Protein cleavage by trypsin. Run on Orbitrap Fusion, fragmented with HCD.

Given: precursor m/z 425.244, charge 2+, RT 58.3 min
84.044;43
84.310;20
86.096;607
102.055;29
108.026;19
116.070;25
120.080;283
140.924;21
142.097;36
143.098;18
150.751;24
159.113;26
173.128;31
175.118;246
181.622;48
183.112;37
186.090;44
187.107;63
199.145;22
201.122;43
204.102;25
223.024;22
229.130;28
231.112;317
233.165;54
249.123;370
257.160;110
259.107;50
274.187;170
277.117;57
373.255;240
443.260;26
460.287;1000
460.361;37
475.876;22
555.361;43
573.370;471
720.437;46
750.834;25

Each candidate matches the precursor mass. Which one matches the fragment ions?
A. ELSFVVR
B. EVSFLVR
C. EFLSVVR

It is C, EFLSVVR.

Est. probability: 99%
Ion assignments:
E-H2O immonium: 84.044
L/I immonium: 86.096
a1: 102.055
F immonium: 120.080
int. SV-CO: 159.113
int. LS-CO: 173.128
y1: 175.118
int. LS-H2O: 183.112
int. SV: 187.107
int. VV: 199.145
int. LS: 201.122
a2: 249.123
y2-NH3: 257.160
b2-H2O: 259.107
y2: 274.187
b2: 277.117
y3: 373.255
y4-NH3: 443.260
y4: 460.287
y5-H2O: 555.361
y5: 573.370
y6: 720.437